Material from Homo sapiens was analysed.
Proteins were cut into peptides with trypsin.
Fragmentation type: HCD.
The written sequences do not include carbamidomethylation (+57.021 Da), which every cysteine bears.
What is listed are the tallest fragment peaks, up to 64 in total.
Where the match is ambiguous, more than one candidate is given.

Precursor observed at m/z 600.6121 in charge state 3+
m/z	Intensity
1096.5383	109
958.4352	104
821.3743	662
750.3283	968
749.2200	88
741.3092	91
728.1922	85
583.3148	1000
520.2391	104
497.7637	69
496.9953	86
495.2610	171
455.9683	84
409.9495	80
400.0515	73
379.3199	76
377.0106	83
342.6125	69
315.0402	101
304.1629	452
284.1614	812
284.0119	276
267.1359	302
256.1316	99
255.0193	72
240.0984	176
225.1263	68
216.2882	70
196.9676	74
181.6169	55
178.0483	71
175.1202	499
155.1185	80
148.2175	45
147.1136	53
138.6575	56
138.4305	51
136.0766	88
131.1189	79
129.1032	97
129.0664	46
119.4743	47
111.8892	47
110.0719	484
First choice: (ac)-LQQEATEHATESEER, firm
Chemical formula: C72H114N22O32; Error: +9.7 ppm; Protein: EMILIN-1 (EMILIN1, Q9Y6C2); Position in protein: 692-706; Organism: Homo sapiens; Neutral mass: 1798.814 Da; Order not shown by the fragments: L1-Q2, Q3-E7, T10-E11, S12-E13
Interpreted peaks: {"immonium H": 110.0719, "y1": 175.1202, "b2-NH3": 267.1359, "b2": 284.1614, "y2": 304.1629, "y4": 520.2391, "y6": 750.3283, "y7": 821.3743, "y8": 958.4352}